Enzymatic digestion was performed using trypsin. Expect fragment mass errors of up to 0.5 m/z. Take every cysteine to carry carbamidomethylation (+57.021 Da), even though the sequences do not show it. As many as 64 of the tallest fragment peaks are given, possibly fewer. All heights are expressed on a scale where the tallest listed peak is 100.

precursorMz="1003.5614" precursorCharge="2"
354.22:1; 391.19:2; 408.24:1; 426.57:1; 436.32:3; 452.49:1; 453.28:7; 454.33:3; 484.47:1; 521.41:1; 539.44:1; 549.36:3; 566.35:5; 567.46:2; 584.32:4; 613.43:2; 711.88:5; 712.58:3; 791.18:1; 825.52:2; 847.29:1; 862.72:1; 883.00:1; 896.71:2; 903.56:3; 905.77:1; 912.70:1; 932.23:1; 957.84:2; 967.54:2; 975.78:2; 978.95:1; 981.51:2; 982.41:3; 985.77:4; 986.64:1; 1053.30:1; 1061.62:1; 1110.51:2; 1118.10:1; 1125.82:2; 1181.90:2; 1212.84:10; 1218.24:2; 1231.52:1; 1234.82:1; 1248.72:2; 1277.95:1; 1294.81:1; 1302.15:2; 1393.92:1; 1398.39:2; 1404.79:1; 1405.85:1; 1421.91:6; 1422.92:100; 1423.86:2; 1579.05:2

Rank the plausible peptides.
ISLNGVPISNDAIVELVSR[Label:13C(6)15N(4)]
Posterior probability: 99%

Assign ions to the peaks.
484.47	y4
712.58	y6
825.52	y7
896.71	y8
1125.82	y10
1212.84	y11
1422.92	y13
1579.05	y15
903.56	y17++
1393.92	b14
566.35	b6-H2O
1423.86	y13 13C

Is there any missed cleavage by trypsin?
No.

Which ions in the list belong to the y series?
y4, y6, y7, y8, y10, y11, y13, y15 and y17.

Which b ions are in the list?
b14.

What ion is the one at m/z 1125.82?
The signal at m/z 1125.82 is annotated y10: the last 10 residues (NDAIVELVSR), charge 1+.